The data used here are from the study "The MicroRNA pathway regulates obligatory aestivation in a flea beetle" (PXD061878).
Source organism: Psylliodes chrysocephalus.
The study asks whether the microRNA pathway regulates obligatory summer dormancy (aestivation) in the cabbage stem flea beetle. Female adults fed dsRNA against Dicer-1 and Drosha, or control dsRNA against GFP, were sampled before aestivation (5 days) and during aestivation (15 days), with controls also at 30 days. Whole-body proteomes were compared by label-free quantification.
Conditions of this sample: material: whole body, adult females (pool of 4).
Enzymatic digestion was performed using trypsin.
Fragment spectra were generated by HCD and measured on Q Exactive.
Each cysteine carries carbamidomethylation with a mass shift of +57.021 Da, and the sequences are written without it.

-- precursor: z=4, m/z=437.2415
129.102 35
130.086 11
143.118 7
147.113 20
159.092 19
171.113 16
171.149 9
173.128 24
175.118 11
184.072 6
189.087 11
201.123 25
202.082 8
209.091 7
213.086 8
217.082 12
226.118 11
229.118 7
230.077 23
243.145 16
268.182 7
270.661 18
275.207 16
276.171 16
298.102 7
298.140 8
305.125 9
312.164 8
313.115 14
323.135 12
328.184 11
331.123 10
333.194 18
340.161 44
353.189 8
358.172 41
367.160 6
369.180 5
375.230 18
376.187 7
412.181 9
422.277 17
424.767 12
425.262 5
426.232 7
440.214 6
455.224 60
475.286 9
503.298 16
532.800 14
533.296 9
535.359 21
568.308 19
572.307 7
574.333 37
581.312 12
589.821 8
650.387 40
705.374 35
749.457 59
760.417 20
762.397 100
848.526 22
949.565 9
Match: NKDPLNDTVVDLFKK 99%
PTMs: none
Elemental formula: C78H128N20O25
Calculated monoisotopic mass: 1744.9359 Da
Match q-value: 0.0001
Neutral mass: 1744.937 Da
Order not shown by the fragments: N1-K2
Assigned peaks:
147.113: y1+ +K
275.207: y2+ +K
422.277: y3+ +F
535.359: y4+ +L
268.182: y4++
650.387: y5+ +D
749.457: y6+ +V
375.230: y6++
848.526: y7+ +V
424.767: y7++
949.565: y8+ +T
475.286: y8++
532.800: y9++ +D
589.821: y10++ +N
243.145: b2+ +NK
358.172: b3+ +D
455.224: b4+ +P
568.308: b5+ +L
129.102: y1-H2O+
130.086: y1-NH3+
581.312: y10-NH3++
226.118: b2-NH3+
340.161: b3-H2O+
173.128: internal TV-CO
189.087: internal DT-CO
201.123: internal TV
202.082: internal ND-CO
213.086: internal DP
217.082: internal DT
229.118: internal DL
230.077: internal ND
276.171: internal FK
313.115: internal NDT-H2O
328.184: internal VDL
331.123: internal NDT
376.187: internal DLF
440.214: internal DPLN